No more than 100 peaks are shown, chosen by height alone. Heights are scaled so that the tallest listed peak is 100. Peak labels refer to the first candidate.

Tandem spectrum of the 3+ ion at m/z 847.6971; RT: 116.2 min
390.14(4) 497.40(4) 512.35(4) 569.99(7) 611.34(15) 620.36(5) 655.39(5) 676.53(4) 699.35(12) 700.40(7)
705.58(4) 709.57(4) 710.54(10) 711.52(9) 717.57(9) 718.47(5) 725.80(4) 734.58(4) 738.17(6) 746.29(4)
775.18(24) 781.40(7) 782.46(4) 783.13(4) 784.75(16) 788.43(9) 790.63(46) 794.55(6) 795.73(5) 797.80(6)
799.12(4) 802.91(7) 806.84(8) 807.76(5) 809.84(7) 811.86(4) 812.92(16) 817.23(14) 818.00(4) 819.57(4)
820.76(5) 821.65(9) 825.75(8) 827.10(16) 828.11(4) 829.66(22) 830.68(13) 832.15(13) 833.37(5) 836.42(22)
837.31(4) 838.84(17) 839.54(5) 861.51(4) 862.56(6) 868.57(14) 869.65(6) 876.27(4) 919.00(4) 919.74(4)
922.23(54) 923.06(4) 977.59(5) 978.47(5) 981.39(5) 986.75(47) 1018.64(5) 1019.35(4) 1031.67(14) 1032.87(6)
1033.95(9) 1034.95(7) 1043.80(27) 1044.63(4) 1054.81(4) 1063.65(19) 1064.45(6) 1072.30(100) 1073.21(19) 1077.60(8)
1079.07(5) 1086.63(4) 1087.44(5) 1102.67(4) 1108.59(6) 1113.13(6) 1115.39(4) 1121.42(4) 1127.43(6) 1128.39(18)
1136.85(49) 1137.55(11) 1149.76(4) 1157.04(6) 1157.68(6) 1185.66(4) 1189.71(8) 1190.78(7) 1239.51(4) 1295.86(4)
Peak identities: 1072.30 = y19++; 922.23 = y16++; 1136.85 = y20++; 986.75 = y17++; 790.63 = y21+++; 1043.80 = y18++; 775.18 = y14++; 611.34 = y5; 1031.67 = y9; 868.57 = y8; 699.35 = b6; 710.54 = y6; 717.57 = y13++; 1189.71 = y11; 700.40 = b6 isotope; 1190.78 = y11 isotope; 869.65 = y8 isotope; 1032.87 = y9 isotope; 862.56 = b7; 1108.59 = b9; 1239.51 = b10; 497.40 = y4; 1102.67 = y10
Candidate: [+57.0215]-DPEGNEYMDMLSAYSAVNQGHR
Assignment confidence: tentative, 60%
Other possibilities: D[+57.0215]PEGNEYMDMLSAYSAVNQGHR (speculative, 5%)
The site of the modification is ambiguous.
Precursor neutral mass: 2540.069 Da

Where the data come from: Organism(s): Bacillus subtilis subsp. subtilis str. 168. It compares small protein enrichment on small-pore solid phase material, alternative proteases to trypsin (Lys-C, Arg-C, chymotrypsin) and a proteogenomic search database, and applies the protocol to cells grown under 14 conditions. Experimental condition: strain: 168 trp+; material: cells; extract: trypsin digest; method: LTQ Orbitrap Elite, CID. The digestion used trypsin. Fragment ions were generated by CID. The fragment scans are low resolution (about ±0.5 m/z).